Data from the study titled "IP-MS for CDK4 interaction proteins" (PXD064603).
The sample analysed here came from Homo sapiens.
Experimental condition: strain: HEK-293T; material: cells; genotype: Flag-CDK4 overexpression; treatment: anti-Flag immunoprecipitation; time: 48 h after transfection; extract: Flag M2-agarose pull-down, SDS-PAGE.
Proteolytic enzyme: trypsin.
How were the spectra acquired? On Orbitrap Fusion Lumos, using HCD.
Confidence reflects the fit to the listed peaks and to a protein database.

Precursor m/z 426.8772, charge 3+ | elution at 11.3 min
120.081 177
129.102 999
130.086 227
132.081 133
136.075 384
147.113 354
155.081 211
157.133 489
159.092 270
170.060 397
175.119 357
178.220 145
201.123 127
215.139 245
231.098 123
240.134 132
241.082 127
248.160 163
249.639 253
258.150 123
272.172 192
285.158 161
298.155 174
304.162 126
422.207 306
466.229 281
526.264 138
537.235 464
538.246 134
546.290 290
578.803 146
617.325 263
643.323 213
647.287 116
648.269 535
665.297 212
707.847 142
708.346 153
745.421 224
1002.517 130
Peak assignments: {"y1-H2O": 129.102, "y1-NH3": 130.086, "y1": 147.113, "Imm-W": 159.092, "y2": 248.160, "b2-NH3": 298.155, "y3": 422.207, "b4-NH3": 526.264, "y4": 537.235, "y5-H2O": 647.287, "y5-NH3": 648.269, "y5": 665.297}
Best candidate: WKEVAQDC(pam)TK, probability 90%
Mods: propionamide on C8; Molecular formula: C55H87N15O18S; Monoisotopic mass: 1277.6074 Da; Intensity explained: 40%; From protein: Mitochondrial import receptor subunit TOM70 (TOMM70, O94826); Position in protein: 169-178; Neutral mass: 1277.610 Da